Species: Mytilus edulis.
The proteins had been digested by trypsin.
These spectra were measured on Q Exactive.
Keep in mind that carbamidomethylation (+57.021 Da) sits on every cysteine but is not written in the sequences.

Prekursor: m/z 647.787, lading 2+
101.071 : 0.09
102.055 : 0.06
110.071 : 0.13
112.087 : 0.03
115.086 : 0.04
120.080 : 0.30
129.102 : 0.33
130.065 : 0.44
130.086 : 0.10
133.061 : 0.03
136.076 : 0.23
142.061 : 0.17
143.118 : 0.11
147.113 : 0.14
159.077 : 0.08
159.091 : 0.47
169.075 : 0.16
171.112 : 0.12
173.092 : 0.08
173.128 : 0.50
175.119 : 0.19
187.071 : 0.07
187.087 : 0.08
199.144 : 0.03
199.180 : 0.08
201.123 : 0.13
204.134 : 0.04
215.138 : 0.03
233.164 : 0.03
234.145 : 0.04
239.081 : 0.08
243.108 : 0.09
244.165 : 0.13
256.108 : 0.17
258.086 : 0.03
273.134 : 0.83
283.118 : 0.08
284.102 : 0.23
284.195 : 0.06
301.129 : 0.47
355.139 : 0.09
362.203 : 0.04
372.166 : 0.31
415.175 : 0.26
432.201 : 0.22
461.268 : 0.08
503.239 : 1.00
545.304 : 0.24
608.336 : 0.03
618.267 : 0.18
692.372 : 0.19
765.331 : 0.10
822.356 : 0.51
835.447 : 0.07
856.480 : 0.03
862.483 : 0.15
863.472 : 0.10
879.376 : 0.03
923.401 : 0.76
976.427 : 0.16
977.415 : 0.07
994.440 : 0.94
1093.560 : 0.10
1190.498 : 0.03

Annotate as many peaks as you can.
175.12 [y1]; 432.20 [y3]; 503.24 [y4]; 618.27 [y5]; 765.33 [y6]; 822.36 [y7]; 923.40 [y8]; 994.44 [y9]; 301.13 [b2]; 372.17 [b3]; 415.18 [y3-NH3]; 976.43 [y9-H2O]; 977.42 [y9-NH3]; 283.12 [b2-H2O]; 284.10 [b2-NH3]; 355.14 [b3-NH3]; 273.13 [a2]; 159.08 [internal TG]; 173.09 [internal AT]; 187.07 [internal DA]; 112.09 [imm. R-NH3]; 120.08 [imm. F]; 159.09 [imm. W]

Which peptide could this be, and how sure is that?
NWATGFDAPCR (99%)

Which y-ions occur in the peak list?
y1, y3, y4, y5, y6, y7, y8 and y9.

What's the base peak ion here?
Ion: y4. m/z: 503.239. Corresponds to the last 4 residues (APCR), charge 1+.

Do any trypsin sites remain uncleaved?
It has none.

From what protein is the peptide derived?
Transmembrane 9 superfamily member (MEDL_6781, A0A8S3QA49), residues 393 to 403 (not unique: other genes encoding it, 2).